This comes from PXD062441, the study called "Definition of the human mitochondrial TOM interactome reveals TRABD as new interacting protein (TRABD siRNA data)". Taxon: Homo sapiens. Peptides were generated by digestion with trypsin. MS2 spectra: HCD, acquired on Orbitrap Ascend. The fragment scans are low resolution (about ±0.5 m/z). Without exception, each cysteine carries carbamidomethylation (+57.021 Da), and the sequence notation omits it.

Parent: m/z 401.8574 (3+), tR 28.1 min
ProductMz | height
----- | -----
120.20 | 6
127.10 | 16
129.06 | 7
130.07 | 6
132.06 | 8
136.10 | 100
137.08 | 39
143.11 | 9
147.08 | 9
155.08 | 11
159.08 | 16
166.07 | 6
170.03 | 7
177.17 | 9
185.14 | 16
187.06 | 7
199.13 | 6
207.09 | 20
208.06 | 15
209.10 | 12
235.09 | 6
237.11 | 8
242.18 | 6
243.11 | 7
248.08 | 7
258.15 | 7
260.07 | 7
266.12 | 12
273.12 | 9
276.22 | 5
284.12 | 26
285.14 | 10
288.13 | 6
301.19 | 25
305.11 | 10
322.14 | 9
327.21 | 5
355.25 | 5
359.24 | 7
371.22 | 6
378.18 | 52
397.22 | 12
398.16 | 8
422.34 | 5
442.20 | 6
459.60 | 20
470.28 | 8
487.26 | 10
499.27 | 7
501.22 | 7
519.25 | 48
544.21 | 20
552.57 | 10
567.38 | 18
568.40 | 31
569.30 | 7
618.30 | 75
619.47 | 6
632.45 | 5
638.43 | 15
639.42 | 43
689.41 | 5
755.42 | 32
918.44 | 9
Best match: VWYHVCSSR[Label:13C(6)15N(4)]
Certainty: 0.99
Other candidates: none close
Molecular formula: C47[13C]6H76N12[15N]4O14S; Calculated mass: 1202.5530 Da; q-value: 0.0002; From protein: ATP-dependent RNA helicase DDX1 (DDX1, Q92499); Organism: Homo sapiens; Neutral mass: 1202.550 Da; Stretches of unproven order: V1-W2
Peak identities: immonium Y 136.10, immonium W 159.08, y1 185.14, a2 258.15, y4 2+ 260.07, y3 359.24, y6 2+ 378.18, y7 2+ 459.60, y4 519.25, y5 618.30, y5 13C 619.47, y6 755.42, y7 918.44